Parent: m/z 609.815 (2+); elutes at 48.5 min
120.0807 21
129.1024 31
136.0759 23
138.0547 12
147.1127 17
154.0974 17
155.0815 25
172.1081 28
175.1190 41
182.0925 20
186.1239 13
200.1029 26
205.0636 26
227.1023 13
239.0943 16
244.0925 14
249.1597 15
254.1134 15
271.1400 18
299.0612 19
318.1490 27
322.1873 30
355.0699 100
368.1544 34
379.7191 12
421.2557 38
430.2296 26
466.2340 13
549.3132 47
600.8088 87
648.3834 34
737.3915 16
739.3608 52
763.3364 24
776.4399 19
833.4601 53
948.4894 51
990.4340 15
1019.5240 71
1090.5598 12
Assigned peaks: 175.1190: y(1)+, 322.1873: y(2)+, 421.2557: y(3)+, 549.3132: y(4)+, 648.3834: y(5)+, 776.4399: y(6)+, 833.4601: y(7)+, 948.4894: y(8)+, 1019.5240: y(9)+, 1090.5598: y(10)+, 200.1029: b(2)+, 271.1400: b(3)+, 466.2340: y(8)-NH3++, 182.0925: b(2)-H2O+, 254.1134: b(3)-NH3+, 368.1544: b(4)-H2O+, 172.1081: a(2)+, 600.8088: precursor-H2O++, 244.0925: int(ADG), 120.0807: immonium F
First choice: QAADGQVQVFR, 99%
PTMs: none
Formula: C52H83N17O17
Monoisotopic mass: 1217.6153 Da
Matched intensity: 57%
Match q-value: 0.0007
Cleavage: one end was not made by the enzyme

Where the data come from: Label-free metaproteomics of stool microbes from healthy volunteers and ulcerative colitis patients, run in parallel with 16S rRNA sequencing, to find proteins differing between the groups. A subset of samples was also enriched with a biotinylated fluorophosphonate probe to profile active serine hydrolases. Conditions of this sample: organism: human gut microbiota; material: fecal microbes (stool). The protease used was trypsin. The spectra come from Orbitrap Fusion, and fragmentation was by HCD.